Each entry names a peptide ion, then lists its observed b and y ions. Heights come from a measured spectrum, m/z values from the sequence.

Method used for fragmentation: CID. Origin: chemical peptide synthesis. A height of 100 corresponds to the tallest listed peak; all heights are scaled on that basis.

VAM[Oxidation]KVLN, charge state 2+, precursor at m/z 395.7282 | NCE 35
(133.0608 17) y1
(171.1128 33) b2
(246.1448 10) y2
(310.6754 10) y5^2
(318.1482 19) b3
(329.7014 5) b6^2
(345.2133 1) y3
(346.1940 33) y6^2
(446.2432 5) b4
(473.3082 23) y4
(545.3116 11) b5
(620.3436 100) y5
(658.3956 50) b6
(691.3807 27) y6

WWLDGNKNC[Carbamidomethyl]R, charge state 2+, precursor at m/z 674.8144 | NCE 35
(335.1496 3) y2
(346.1689 3) y5^2
(373.1659 35) b2
(374.6796 8) y6^2
(432.1931 5) y7^2
(449.1925 17) y3
(486.2500 9) b3
(488.7351 32) y8^2
(577.2875 12) y4
(581.7747 39) y9^2
(587.7585 5) b9^2
(601.2769 29) b4
(658.2984 14) b5
(691.3304 6) y5
(748.3519 79) y6
(772.3413 3) b6
(863.3788 62) y7
(900.4363 4) b7
(976.4629 100) y8
(1014.4792 1) b8
(1162.5422 4) y9
(1174.5099 4) b9

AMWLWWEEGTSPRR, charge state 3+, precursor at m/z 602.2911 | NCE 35
(175.1190 1) y1
(203.0849 3) b2
(389.1642 9) b3
(401.7119 2) y7^2
(466.2332 3) y8^2
(502.2483 9) b4
(559.2729 19) y9^2
(652.3126 56) y10^2
(688.3276 4) b5
(708.8546 32) y11^2
(802.4166 100) y7
(867.4145 1) y13^2

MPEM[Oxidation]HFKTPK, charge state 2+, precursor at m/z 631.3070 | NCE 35
(229.1005 5) b2
(244.1656 37) y2
(345.2133 26) y3
(358.1431 13) b3
(379.2214 3) y6^2
(395.1566 5) b6^2
(452.7391 39) y7^2
(459.2040 11) b7^2
(473.3082 11) y4
(505.1785 8) b4
(509.7279 16) b8^2
(517.2604 29) y8^2
(558.2543 24) b9^2
(565.7868 100) y9^2
(620.3766 24) y5
(642.2374 5) b5
(757.4355 16) y6
(789.3058 16) b6
(904.4709 21) y7
(917.4008 45) b7
(1018.4485 26) b8
(1033.5135 11) y8
(1115.5012 13) b9
(1130.5663 11) y9

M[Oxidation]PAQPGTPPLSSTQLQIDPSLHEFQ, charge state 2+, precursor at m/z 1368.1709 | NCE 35
(444.1911 8) b4
(560.2463 8) y4
(673.3304 4) y5
(699.3130 15) b7
(760.3624 2) y6
(857.4152 100) y7
(972.4421 31) y8
(1006.5026 3) b10
(1019.0180 40) y18^2
(1069.5419 2) y19^2
(1085.5262 11) y9
(1093.5347 2) b11
(1146.5790 97) y21^2
(1157.0808 2) b22^2
(1180.5667 22) b12
(1210.6083 14) y22^2
(1213.5848 11) y10
(1221.6022 7) b23^2
(1246.1268 15) y23^2
(1281.6144 3) b13
(1295.1364 18) b24^2
(1326.6688 12) y11
(1409.6730 3) b14
(1454.7274 2) y12
(1522.7570 5) b15
(1555.7751 6) y13
(1642.8071 8) y14
(1650.8156 4) b16
(1729.8391 12) y15
(1763.8997 9) b17
(1842.9232 2) y16
(1878.9266 31) b18
(1939.9760 4) y17

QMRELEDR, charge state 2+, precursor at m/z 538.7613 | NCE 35
(175.1190 68) y1
(273.1287 9) b4^2
(290.1459 100) y2
(409.2118 9) y6^2
(416.2075 5) b3
(419.1885 14) y3
(451.7055 9) b7^2
(474.7320 14) y7^2
(532.2725 27) y4
(658.3341 5) b5
(661.3151 14) y5
(787.3767 100) b6
(902.4036 86) b7

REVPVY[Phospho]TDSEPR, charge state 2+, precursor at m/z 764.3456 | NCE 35
(272.1717 50) y2
(286.1510 16) b2
(385.2194 42) b3
(401.2143 1) y3
(488.2463 62) y4
(572.2396 1) y9^2
(581.3406 5) b5
(603.2733 4) y5
(704.3210 6) y6
(824.3702 5) b6
(925.4179 2) b7
(947.3506 5) y7
(1040.4448 80) b8
(1127.4769 3) b9
(1143.4718 100) y9
(1242.5402 19) y10
(1256.5195 52) b10
(1353.5723 4) b11
(1371.5828 1) y11

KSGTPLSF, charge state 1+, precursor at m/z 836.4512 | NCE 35
(253.1183 3) y2
(366.2024 4) y3
(374.2034 22) b4
(463.2551 100) y4
(471.2562 2) b5
(564.3028 13) y5
(584.3402 38) b6
(621.3243 4) y6
(671.3723 63) b7
(708.3563 19) y7

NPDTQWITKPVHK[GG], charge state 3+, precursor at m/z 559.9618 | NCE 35
(199.6110 4) y2^2
(212.1030 11) b2
(261.1557 4) y1
(297.6715 4) y4^2
(327.1299 4) b3
(361.7190 11) y5^2
(412.2429 59) y6^2
(428.1776 11) b4
(468.7849 33) y7^2
(497.2831 7) y3
(542.7747 70) b9^2
(591.3011 7) b10^2
(594.3358 4) y4
(625.8538 15) y9^2
(676.3777 70) y10^2
(709.3647 26) b12^2
(722.4308 19) y5
(733.8912 100) y11^2
(742.3155 22) b6
(782.4175 100) y12^2
(823.4785 56) y6
(855.3995 11) b7

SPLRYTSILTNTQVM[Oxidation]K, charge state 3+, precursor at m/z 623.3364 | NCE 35
(261.1412 1) y4^2
(294.1482 15) y2
(298.1761 2) b3
(311.6651 2) y5^2
(359.6978 7) b6^2
(368.6866 2) y6^2
(393.2166 16) y3
(403.2138 5) b7^2
(419.2104 15) y7^2
(454.2773 5) b4
(459.7558 24) b8^2
(475.7524 29) y8^2
(516.2979 100) b9^2
(521.2752 21) y4
(532.2944 6) y9^2
(566.8217 69) b10^2
(575.8105 4) y10^2
(617.3406 28) b5
(674.3670 28) b12^2
(707.8660 3) y12^2
(718.3882 20) b6
(736.3658 43) y6
(738.3963 23) b13^2
(787.9305 18) b14^2
(805.4203 18) b7
(837.4135 66) y7
(842.4586 2) y14^2
(861.4482 36) b15^2
(918.5043 46) b8
(950.4976 17) y8
(1031.5884 19) b9
(1132.6361 5) b10

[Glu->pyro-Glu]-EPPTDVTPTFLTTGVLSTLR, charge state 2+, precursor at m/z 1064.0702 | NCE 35
(389.2507 9) y3
(407.1925 1) b4
(476.2827 26) y4
(522.2195 23) b5
(589.3668 34) y5
(604.3559 1) y11^2
(621.2878 21) b6
(688.4352 6) y6
(703.4061 1) y13^2
(722.3356 66) b7
(745.4567 25) y7
(819.3883 1) b8
(846.5043 19) y8
(860.9776 2) y16^2
(911.5015 4) y17^2
(920.4360 4) b9
(947.5520 39) y9
(960.0278 5) y18^2
(1008.5543 2) y19^2
(1067.5044 2) b10
(1180.5885 20) b11
(1207.7045 13) y11
(1281.6361 7) b12
(1308.7522 3) y12
(1382.6838 2) b13
(1405.8049 100) y13
(1439.7053 1) b14
(1506.8527 47) y14
(1538.7737 18) b15
(1605.9210 4) y15
(1651.8578 14) b16
(1720.9480 2) y16
(1738.8898 4) b17
(1821.9956 2) y17
(1839.9375 3) b18
(1953.0215 1) b19